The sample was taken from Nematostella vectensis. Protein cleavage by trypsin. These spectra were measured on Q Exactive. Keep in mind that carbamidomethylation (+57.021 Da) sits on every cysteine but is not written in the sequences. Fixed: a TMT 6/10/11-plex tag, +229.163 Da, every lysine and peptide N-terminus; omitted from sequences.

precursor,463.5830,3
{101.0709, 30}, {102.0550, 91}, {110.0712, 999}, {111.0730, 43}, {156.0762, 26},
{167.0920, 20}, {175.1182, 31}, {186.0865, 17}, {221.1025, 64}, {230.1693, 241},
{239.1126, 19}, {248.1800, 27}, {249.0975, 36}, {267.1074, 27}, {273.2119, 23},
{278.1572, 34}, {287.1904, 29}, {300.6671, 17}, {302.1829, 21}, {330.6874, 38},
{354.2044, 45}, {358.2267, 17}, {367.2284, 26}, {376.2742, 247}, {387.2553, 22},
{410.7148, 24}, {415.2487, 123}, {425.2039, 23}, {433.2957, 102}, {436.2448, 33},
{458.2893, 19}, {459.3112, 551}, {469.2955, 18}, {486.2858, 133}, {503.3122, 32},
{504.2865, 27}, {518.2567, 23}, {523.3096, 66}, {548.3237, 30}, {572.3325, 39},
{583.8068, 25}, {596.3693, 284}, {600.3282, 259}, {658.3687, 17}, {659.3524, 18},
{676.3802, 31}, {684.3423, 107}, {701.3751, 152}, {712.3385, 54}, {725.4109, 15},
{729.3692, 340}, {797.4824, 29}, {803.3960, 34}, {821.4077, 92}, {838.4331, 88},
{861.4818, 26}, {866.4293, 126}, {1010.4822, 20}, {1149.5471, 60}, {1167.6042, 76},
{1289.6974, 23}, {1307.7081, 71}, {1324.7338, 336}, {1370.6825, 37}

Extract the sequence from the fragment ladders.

The precursor, m/z 463.5830 with charge state 3+, has neutral mass 1387.727 Da.

For the b series, read from the N-terminus and start from a proton (1.007):
b1 287.1904: +286.1831 = G with the terminal +229.16
b2 415.2487: +128.0583 = Q
b3 486.2858: +71.0371 = A
b4 600.3282: +114.0424 = N
b5 729.3692: +129.0410 = E
b6 866.4293: +137.0601 = H
Subtracting water and the last b ion from MH+: 504.29 = a gap consistent with K(+229.16) + M(+15.99)

From these steps alone: GQANEH{504.29}.

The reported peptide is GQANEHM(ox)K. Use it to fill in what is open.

504.29 = M(ox)K(tmt) (calculated 504.293)
The whole peptide comes to 1387.728 Da, against 1387.727 measured.

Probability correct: 99%
Peak annotations:
376.2742: y1
523.3096: y2
330.6874: y3^2
287.1904: b1
415.2487: b2
486.2858: b3
600.3282: b4
729.3692: b5
866.4293: b6
459.3112: y2-CH4SO
596.3693: y3-CH4SO
725.4109: y4-CH4SO
712.3385: b5-NH3
425.2039: b6-NH3^2
387.2553: a2
458.2893: a3
572.3325: a4
701.3751: a5
838.4331: a6
186.0865: int(AN)
239.1126: int(EH-CO)
249.0975: int(EH-H2O)
267.1074: int(EH)
101.0709: Q immonium
102.0550: E immonium
110.0712: H immonium
230.1693: tag ion
111.0730: H immonium 13C